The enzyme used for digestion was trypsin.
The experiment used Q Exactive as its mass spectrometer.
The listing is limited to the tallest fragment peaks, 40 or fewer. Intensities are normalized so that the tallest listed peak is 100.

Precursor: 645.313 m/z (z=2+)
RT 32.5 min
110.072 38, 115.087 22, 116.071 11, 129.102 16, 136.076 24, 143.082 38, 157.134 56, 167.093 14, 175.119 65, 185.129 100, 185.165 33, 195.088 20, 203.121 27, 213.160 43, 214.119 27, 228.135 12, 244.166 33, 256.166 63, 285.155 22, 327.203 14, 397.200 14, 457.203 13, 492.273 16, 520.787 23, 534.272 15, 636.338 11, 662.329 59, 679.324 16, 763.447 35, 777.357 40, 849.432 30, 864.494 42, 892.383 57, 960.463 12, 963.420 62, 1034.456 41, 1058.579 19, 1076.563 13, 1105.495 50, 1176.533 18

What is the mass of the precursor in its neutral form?
1288.611 Da. Working: subtract the proton mass 1.00728 from the m/z, then multiply by 2.

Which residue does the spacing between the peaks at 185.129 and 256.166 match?
It works out to 71.037, which fits alanine (A) (residue mass 71.037).

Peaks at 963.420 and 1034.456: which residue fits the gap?
The residue matching the gap of 71.036 is alanine (A), residue mass 71.037.

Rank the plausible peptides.
IAAAADDGAMLDR, 0.99

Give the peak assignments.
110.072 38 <unassigned>, 115.087 22 <int(AA-CO)>, 116.071 11 <unassigned>, 129.102 16 <unassigned>, 136.076 24 <unassigned>, 143.082 38 <int(AA)>, 157.134 56 <a2>, 167.093 14 <unassigned>, 175.119 65 <y1>, 185.129 100 <b2>, 185.165 33 <unassigned>, 195.088 20 <unassigned>, 203.121 27 <unassigned>, 213.160 43 <unassigned>, 214.119 27 <int(AAA)>, 228.135 12 <unassigned>, 244.166 33 <unassigned>, 256.166 63 <b3>, 285.155 22 <int(AAAA)>, 327.203 14 <b4>, 397.200 14 <unassigned>, 457.203 13 <unassigned>, 492.273 16 <unassigned>, 520.787 23 <unassigned>, 534.272 15 <y4>, 636.338 11 <unassigned>, 662.329 59 <y6>, 679.324 16 <unassigned>, 763.447 35 <unassigned>, 777.357 40 <y7>, 849.432 30 <unassigned>, 864.494 42 <unassigned>, 892.383 57 <y8>, 960.463 12 <unassigned>, 963.420 62 <y9>, 1034.456 41 <y10>, 1058.579 19 <unassigned>, 1076.563 13 <unassigned>, 1105.495 50 <y11>, 1176.533 18 <y12>